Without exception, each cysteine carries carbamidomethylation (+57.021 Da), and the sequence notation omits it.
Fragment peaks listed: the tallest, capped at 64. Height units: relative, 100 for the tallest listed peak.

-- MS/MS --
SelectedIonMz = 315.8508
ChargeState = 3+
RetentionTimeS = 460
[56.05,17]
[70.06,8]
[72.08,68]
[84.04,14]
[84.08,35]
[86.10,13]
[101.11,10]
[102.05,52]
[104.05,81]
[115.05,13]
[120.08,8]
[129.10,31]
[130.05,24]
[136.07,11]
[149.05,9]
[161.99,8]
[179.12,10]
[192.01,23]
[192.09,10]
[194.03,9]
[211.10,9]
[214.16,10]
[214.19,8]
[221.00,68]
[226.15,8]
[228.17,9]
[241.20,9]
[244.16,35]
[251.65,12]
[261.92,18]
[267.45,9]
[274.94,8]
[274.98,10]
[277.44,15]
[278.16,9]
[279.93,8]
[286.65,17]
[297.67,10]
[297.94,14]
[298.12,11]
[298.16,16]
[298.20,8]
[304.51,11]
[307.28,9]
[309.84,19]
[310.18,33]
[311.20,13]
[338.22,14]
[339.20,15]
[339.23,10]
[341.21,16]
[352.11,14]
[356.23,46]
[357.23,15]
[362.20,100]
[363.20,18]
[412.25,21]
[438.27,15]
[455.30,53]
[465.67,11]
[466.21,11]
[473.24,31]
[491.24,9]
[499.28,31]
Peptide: KLNVETNK (confidence 0.75) or another sequence or form (confidence 0.25)
Precursor neutral mass: 944.531 Da
Fragment assignments:
362.20,y3
491.24,y4
356.23,b3
455.30,b4
129.10,y1-18
473.24,y4-18
286.65,y5-18^2
338.22,b3-18
339.20,b3-17
438.27,b4-17
101.11,a1
309.84,prec-18^3
310.18,prec-17^3
72.08,Imm-V
84.04,Imm-E-18
86.10,Imm-L/I
102.05,Imm-E

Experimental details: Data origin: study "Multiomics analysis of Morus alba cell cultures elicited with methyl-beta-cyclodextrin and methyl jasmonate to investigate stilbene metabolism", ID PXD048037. This sample is of Morus alba origin. Recorded for this sample: material: suspension culture cells; extract: total protein, phenol extraction, tryptic digest. Digestion enzyme: trypsin. Instrument and fragmentation method: 6550 iFunnel Q-TOF LC/MS, CID.